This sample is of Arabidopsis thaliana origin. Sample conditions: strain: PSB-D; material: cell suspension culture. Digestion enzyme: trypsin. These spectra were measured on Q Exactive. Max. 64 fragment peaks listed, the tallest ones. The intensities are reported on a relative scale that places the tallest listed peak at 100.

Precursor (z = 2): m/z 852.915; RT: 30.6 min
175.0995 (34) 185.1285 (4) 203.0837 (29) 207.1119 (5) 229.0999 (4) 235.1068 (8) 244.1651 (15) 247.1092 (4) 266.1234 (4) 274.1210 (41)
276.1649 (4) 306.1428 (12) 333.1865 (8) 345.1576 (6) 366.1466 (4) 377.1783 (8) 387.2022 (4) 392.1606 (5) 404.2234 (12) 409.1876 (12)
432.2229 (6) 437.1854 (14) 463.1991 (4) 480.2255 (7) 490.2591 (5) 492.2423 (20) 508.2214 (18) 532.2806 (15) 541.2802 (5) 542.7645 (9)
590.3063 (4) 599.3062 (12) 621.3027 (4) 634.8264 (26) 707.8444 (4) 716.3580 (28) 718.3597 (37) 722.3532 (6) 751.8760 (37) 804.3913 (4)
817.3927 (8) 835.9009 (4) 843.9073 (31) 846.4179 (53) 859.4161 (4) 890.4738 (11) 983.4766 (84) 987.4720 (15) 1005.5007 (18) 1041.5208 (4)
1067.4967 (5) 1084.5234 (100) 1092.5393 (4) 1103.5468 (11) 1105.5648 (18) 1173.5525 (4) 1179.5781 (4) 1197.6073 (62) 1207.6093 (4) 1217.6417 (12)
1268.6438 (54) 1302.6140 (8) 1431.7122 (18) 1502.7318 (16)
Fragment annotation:
mz,ion
276.1649,y2
333.1865,y3
404.2234,y4
532.2806,y5
718.3597,y6
846.4179,y7
983.4766,y8
492.2423,y8(2+)
1084.5234,y9
542.7645,y9(2+)
1197.6073,y10
599.3062,y10(2+)
1268.6438,y11
634.8264,y11(2+)
1431.7122,y12
716.3580,y12(2+)
1502.7318,y13
751.8760,y13(2+)
817.3927,y14(2+)
203.0837,b2
274.1210,b3
437.1854,b4
508.2214,b5
621.3027,b6
722.3532,b7
859.4161,b8
987.4720,b9
1173.5525,b10
1067.4967,y9-NH3
590.3063,y10-H2O(2+)
707.8444,y12-NH3(2+)
409.1876,a4
480.2255,a5
843.9073,precursor-H2O(2+)
185.1285,internal AL
207.1119,internal AY-CO
235.1068,internal AY
266.1234,internal HQ
306.1428,internal AYA
366.1466,internal MAY
Interpretation: AMAYALTHQWQAGTR
Posterior probability: 99%
Modifications: none | Formula: C75H113N23O21S | Calculated mass: 1703.8202 Da | Bond coverage: 13 of 14 | Order not fixed by the main ion series: T14-R15